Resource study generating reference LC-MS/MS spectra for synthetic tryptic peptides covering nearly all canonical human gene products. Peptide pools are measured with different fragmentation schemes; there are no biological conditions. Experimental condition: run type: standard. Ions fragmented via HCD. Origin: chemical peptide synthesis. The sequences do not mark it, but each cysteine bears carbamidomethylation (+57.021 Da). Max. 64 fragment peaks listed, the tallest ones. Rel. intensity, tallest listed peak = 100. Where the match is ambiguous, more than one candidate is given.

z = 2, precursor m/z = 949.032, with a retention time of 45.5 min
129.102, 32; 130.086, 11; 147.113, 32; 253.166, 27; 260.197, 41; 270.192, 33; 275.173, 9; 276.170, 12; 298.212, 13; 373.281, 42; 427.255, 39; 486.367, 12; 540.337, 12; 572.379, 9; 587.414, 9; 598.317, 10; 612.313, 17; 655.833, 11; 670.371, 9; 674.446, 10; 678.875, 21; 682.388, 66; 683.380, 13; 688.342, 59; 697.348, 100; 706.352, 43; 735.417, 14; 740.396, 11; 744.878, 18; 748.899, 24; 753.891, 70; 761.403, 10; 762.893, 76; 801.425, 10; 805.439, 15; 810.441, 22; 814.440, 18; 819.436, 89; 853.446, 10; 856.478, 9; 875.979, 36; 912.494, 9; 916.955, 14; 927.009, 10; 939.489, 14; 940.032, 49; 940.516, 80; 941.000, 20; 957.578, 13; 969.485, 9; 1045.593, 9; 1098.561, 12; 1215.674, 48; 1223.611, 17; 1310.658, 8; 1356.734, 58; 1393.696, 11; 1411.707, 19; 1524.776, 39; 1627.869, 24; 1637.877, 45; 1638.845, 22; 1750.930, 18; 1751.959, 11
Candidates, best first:
#1 IRPLSDGNSPWSTILIK (0.99)
PTMs: none; Elemental formula: C86H141N23O25; Share of listed intensity explained: 69%; Cleavages seen: 10 of 16; Stretches of unproven order: I1-R2, P3-D6, G7-N8, P10-W11
Peak identities:
  147.11 y1
  260.20 y2
  373.28 y3
  486.37 y4
  587.41 y5
  674.45 y6
  957.58 y8
  1215.67 y11
  1627.87 y15
  814.44 y15²⁺
  270.19 b2
  682.39 b6
  853.45 b8
  1223.61 b11
  612.31 b11²⁺
  1310.66 b12
  655.83 b12²⁺
  1411.71 b13
  706.35 b13²⁺
  1524.78 b14
  762.89 b14²⁺
  1637.88 b15
  819.44 b15²⁺
  875.98 b16²⁺
  129.10 y1-H2O
  130.09 y1-NH3
  805.44 y15-H2O²⁺
  253.17 b2-NH3
  1393.70 b13-H2O
  697.35 b13-H2O²⁺
  753.89 b14-H2O²⁺
  940.03 precursor-H2O²⁺
  940.52 precursor-NH3²⁺